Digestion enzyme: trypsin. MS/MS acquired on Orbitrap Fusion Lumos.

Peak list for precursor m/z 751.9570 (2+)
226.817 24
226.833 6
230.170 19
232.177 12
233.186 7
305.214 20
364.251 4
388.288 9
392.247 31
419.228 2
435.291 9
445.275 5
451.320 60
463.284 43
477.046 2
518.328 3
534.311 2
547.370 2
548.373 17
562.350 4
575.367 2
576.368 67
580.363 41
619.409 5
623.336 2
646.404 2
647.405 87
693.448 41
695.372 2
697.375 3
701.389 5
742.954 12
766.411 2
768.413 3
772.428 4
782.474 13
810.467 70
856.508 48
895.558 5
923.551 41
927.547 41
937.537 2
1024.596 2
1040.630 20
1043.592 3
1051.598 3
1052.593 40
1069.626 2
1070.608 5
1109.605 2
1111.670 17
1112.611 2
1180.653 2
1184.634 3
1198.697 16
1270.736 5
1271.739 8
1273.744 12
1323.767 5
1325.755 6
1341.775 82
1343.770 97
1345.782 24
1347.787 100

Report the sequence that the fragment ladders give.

From precursor m/z 751.9570 and charge 2+, the neutral mass comes to 1501.899 Da.

Stepping through the y ions from the C-terminus, beginning from water plus a proton (19.018):
y1 451.320: +432.302 = K(+304.21)
y2 580.363: +129.043 = E
y3 693.448: +113.085 = L/I
y4 856.508: +163.060 = Y
y5 927.547: +71.039 = A
y6 1040.630: +113.083 = L/I
y7 1111.670: +71.040 = A
Whole peptide (MH+) minus the last y ion: 391.24 = S with the terminal +304.21

b series (read from the N-terminus; start 1.007, a proton):
b1 392.247: +391.240 = S with the terminal +304.21
b2 463.284: +71.037 = A
b3 576.368: +113.084 = L/I
b4 647.405: +71.037 = A
b5 810.467: +163.062 = Y
b6 923.551: +113.084 = L/I
b7 1052.593: +129.042 = E
Step from the last b ion to MH+ less water: 432.30 = K(+304.21)

(tmtpro)-SALAYLEK(tmtpro) matches; calculated mass 1501.900 Da. Telling L from I takes more than these masses.

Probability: 0.99
Peak labels:
m/z 647.41: b(4)
m/z 810.47: b(5)
m/z 576.37: b(3)
m/z 451.32: y(1)
m/z 856.51: y(4)
m/z 463.28: b(2)
m/z 580.36: y(2)
m/z 927.55: y(5)
m/z 923.55: b(6)
m/z 693.45: y(3)
m/z 1052.59: b(7)
m/z 392.25: b(1)
m/z 305.21: whole tag
m/z 1040.63: y(6)
m/z 548.37: a(3)
m/z 1111.67: y(7)
m/z 782.47: a(5)
m/z 742.95: prec-H2O^2
m/z 435.29: a(2)
m/z 619.41: a(4)
m/z 895.56: a(6)
m/z 445.28: b(2)-H2O
m/z 364.25: a(1)
m/z 562.35: y(2)-H2O
m/z 1024.60: a(7)
m/z 419.23: int ALAY